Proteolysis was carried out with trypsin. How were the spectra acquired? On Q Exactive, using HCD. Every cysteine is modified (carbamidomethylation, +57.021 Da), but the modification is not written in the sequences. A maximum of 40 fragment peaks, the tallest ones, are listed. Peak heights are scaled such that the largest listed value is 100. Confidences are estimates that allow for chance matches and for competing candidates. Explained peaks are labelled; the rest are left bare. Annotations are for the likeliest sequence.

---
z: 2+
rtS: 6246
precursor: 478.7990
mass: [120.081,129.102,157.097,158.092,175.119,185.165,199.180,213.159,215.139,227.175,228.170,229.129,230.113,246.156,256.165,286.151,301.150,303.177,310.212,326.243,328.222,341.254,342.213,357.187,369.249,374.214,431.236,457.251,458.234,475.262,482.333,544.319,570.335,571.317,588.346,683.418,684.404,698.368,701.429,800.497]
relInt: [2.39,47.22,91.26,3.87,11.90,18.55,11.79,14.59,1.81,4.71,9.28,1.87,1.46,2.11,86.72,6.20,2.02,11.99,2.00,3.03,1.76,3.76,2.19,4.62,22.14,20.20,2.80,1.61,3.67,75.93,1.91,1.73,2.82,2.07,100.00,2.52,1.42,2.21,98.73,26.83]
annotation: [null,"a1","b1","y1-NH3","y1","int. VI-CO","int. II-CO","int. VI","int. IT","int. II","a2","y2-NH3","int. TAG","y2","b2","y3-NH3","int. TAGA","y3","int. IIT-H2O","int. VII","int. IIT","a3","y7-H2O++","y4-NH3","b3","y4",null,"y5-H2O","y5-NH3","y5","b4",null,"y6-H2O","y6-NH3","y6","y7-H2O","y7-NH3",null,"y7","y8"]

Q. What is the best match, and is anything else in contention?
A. [+43.0058]-LVIITAGAR, probability 0.90